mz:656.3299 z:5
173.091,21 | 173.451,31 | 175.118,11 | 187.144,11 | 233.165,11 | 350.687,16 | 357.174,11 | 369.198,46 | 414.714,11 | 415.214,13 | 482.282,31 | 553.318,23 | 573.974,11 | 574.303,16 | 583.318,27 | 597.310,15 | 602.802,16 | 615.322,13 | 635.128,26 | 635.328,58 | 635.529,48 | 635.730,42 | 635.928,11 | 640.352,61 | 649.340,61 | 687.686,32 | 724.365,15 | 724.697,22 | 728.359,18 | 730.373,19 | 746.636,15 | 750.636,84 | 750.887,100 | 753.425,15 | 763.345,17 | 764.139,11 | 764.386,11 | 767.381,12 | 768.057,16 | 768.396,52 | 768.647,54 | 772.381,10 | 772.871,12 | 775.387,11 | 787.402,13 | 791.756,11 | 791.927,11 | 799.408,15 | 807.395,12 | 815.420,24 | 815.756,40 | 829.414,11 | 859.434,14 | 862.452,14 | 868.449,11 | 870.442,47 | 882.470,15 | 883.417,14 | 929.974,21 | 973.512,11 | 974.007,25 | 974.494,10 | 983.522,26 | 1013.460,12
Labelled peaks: none made
Peptide call: unidentified
Measured neutral mass: 3276.613 Da

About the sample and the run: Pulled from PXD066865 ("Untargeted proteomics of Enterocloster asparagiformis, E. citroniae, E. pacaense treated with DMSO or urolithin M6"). Proteolysis was carried out with trypsin. Instrument used: Orbitrap Fusion.